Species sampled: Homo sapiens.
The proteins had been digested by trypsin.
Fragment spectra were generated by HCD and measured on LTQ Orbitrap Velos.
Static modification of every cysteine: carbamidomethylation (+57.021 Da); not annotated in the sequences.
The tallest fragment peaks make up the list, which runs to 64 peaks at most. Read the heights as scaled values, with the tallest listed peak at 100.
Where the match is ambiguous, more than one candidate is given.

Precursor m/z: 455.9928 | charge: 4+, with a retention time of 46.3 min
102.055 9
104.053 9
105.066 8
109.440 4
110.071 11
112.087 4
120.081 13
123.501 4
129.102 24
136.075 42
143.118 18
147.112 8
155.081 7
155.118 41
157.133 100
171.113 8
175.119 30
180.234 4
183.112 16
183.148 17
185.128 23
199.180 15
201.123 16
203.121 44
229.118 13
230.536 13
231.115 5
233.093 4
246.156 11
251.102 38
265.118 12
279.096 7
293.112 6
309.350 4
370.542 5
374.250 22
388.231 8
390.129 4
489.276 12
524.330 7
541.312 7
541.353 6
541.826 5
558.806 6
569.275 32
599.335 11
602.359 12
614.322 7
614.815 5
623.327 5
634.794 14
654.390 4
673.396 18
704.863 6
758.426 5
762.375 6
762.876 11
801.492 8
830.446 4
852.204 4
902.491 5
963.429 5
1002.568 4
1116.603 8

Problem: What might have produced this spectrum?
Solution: ALIDYENSNKALDKAR, probability 99%

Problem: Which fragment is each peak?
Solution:
102.055,imm E
112.087,imm R-NH3
136.075,imm Y
157.133,a2
175.119,y1
185.128,b2
246.156,y2
374.250,y3
489.276,y4
558.806,y10++
602.359,y5
614.322,y11-H2O++
614.815,y11-NH3++
623.327,y11++
673.396,y6
704.863,y12++
762.375,y13++
762.876,y13++ isotope
801.492,y7
1002.568,y9
1116.603,y10

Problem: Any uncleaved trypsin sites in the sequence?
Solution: Total missed: 2 (after K10 and K14).

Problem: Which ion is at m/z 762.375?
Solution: m/z 762.375 is identified as y13++, representing the last 13 residues (DYENSNKALDKAR), charge 2+.

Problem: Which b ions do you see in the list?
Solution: b2.

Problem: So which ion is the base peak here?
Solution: That peak, m/z 157.133, is a2: the first 2 residues (AL), charge 1+, minus CO.